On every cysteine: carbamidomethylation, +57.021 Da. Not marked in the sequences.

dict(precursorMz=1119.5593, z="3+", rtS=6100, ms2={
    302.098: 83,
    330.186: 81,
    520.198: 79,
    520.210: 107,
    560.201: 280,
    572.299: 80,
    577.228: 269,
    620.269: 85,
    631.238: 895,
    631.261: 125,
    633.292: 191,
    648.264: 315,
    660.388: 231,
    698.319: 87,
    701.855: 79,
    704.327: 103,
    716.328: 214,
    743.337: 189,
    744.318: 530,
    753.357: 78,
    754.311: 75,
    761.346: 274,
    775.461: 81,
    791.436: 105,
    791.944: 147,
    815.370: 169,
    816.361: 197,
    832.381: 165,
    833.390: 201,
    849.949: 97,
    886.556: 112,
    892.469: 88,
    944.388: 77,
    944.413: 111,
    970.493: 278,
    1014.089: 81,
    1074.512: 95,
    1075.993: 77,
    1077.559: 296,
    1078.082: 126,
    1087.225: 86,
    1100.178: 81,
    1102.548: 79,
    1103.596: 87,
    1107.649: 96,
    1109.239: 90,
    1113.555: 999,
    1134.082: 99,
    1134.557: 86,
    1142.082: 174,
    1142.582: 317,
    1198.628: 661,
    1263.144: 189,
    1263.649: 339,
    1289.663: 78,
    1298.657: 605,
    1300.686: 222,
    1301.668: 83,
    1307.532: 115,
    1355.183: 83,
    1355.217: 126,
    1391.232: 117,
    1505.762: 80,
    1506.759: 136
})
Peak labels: y5 (660.388), y7 +LI (886.556), y13^2 (791.436), y16^2 +NED (970.493), y18^2 +TL (1077.559), y19^2 +E (1142.082), y20^2 +L (1198.628), y21^2 +E (1263.144), y22^2 +A (1298.657), y23^2 +I (1355.217), y26^2 +DDA (1505.762), b5 (577.228), b6 +A (648.264), b7 +I (761.346), b8 +A (832.381), b10 +EL (1074.512), y22-H2O^2 (1289.663), b5-NH3 (560.201), b6-NH3 (631.238), b7-H2O (743.337), b7-NH3 (744.318), b8-NH3 (815.370), b9-NH3 (944.388), b19-NH3^2 (1075.993), a6 (620.269), prec-H2O^3 (1113.555), int. DDA (302.098), y13^2 13C (791.944), y19^2 13C (1142.582), y21^2 13C (1263.649)
Suggested sequence: QAFDDAIAELETLNEDTYKDSTLIMQLLR
Conf.: 90%
Alternatives: -
Calculated mass: 3355.6494 Da
Mass error: +2.0 ppm
Cleavages seen: 12 of 28
Residues whose order the peaks leave open: Q1-F3, T12-L13, N14-D16, T17-T22, M25-R29

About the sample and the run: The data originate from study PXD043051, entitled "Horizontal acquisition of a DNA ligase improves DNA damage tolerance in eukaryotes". The sample derives from Adineta vaga. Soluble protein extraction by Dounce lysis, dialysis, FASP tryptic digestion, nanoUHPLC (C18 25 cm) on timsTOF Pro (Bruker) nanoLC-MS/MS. For digestion, trypsin was used. Data acquired on timsTOF Pro.